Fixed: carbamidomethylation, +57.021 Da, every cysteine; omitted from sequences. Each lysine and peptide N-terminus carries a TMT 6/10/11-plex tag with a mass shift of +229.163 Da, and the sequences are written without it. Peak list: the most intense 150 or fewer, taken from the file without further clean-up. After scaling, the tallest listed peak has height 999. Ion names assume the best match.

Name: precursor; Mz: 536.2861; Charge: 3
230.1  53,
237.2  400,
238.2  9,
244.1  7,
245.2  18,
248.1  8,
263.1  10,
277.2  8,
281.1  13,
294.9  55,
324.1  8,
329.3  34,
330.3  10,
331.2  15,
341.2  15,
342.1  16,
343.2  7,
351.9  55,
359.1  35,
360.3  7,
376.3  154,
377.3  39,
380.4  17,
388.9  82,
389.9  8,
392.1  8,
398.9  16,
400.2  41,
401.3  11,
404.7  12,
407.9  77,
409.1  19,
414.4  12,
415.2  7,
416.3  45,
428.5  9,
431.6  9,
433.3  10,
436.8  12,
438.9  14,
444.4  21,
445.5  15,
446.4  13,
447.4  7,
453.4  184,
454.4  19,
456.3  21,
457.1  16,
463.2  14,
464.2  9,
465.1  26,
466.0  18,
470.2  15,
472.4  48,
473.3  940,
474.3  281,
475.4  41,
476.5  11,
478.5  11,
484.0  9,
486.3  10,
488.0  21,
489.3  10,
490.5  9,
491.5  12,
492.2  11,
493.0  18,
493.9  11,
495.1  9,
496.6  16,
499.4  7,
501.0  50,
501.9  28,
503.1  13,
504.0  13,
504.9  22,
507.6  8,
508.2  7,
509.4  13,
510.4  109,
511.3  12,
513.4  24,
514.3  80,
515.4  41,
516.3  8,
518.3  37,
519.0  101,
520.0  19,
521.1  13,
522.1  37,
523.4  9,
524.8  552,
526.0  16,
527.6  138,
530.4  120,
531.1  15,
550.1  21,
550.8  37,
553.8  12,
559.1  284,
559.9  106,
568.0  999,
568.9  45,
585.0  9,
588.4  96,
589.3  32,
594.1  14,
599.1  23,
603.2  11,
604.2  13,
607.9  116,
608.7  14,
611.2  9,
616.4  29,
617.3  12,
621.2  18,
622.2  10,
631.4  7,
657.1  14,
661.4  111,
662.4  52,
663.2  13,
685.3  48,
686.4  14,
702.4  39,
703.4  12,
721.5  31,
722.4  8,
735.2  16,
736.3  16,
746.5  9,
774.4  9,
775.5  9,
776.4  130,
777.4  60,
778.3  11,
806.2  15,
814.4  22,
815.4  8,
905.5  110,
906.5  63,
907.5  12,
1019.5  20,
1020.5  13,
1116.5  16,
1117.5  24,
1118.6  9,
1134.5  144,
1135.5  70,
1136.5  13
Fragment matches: y1 = 376.3, y2 = 473.3, y2++ = 237.2, y3 = 588.4, y4 = 702.4, y5++ = 416.3, b1 = 329.3, b2 = 400.2, b3 = 514.3, b4 = 661.4, b5 = 776.4, b5++ = 388.9, b6 = 905.5, b6++ = 453.4, b7++ = 510.4, b8 = 1134.5, b8++ = 568.0, b9++ = 616.4, y5-NH3 = 814.4, b8-NH3 = 1117.5, precursor-H2O+++ = 530.4, y1 isotope = 377.3, b2 isotope = 401.3, y2 isotope = 474.3, y3 isotope = 589.3, b4 isotope = 662.4, y4 isotope = 703.4, b5 isotope = 777.4, y5-NH3 isotope = 815.4, b6 isotope = 906.5, b8-NH3 isotope = 1118.6, b8 isotope = 1135.5
Assignment: VANFDENDPK, 99%
PTMs: only the fixed ones
Formula: C65[13C]8H113N15[15N]2O23
Calculated monoisotopic mass: 1605.8404 Da
Explained intensity: 58%
Cleavages seen: 9 of 9
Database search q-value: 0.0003
Source protein: Rab GDP dissociation inhibitor alpha (Gdi1, P50398)
Location: 147-156
Organism: Rattus norvegicus
Cleavage: one end was not made by the enzyme
Order taken from the database: none

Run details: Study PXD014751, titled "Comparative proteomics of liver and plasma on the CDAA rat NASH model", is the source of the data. Organism: Rattus norvegicus. For digestion, trypsin was used. Which instrument and fragmentation? Orbitrap Fusion Lumos and CID. Fragment tolerance: 0.5 m/z.